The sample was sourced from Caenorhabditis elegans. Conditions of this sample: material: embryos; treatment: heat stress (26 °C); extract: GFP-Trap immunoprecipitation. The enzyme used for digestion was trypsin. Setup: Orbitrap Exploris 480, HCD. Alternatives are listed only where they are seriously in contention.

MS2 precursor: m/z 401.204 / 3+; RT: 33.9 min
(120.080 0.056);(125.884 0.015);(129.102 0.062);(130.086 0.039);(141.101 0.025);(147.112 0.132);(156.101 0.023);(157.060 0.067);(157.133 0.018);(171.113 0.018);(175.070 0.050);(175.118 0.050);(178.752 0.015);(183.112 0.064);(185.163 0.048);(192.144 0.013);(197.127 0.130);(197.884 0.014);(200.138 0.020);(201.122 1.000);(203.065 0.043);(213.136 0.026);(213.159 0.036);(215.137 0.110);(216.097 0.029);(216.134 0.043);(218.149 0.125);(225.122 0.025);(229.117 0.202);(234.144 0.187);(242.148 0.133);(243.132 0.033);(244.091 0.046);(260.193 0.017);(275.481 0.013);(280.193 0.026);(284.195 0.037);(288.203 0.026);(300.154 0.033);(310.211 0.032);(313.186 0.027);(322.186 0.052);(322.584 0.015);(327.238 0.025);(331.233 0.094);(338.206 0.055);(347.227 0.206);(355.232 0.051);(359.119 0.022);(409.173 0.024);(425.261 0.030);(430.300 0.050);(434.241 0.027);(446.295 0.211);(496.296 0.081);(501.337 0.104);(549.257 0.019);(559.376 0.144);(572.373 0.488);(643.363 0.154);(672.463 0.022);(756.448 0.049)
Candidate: SDNEIFAHLR (fairly high)
Mods: none
Elemental formula: C52H80N16O17
Bond coverage: 7 of 9
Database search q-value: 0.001
Protein's organism: Caenorhabditis elegans
Precursor neutral mass: 1200.590 Da
Order not fixed by the main ion series: S1-D2, N3-E4
Ions assigned: 175.118 is y1 +R | 288.203 is y2 +L | 425.261 is y3 +H | 213.136 is y3++ | 496.296 is y4 +A | 643.363 is y5 +F | 322.186 is y5++ | 756.448 is y6 +I | 203.065 is b2 +SD | 434.241 is y7-H2O++ | 175.070 is a2 | 120.080 is immonium F